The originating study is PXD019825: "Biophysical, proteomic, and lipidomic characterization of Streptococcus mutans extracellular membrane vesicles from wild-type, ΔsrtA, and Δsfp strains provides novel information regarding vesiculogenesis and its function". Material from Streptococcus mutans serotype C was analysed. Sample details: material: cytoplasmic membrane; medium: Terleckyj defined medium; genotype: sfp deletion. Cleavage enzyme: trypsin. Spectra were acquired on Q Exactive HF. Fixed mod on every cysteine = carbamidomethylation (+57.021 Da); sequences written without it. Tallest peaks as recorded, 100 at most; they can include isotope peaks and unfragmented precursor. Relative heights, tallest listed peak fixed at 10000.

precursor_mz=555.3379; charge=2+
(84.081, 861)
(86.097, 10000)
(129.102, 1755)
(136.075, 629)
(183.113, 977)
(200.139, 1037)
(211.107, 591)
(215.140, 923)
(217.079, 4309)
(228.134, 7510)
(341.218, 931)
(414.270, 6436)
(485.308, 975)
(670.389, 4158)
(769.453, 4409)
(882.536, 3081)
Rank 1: INIVGQAPGIK
Confidence: confident
Lower-ranked matches: -
Mods: none
Chemical formula: C50H88N14O14
Theoretical neutral mass: 1108.6604 Da
Backbone bonds with an ion: 5 of 10
Protein: Uracil-DNA glycosylase family protein (IGS65_002125, A0AAX1K3S6)
Species: Streptococcus mutans
Ions assigned: 414.270 (y4); 485.308 (y5); 670.389 (y7); 769.453 (y8); 882.536 (y9); 228.134 (b2); 341.218 (b3); 129.102 (y1-H2O); 211.107 (b2-NH3); 200.139 (a2); 84.081 (K-NH3 immonium); 86.097 (L/I immonium)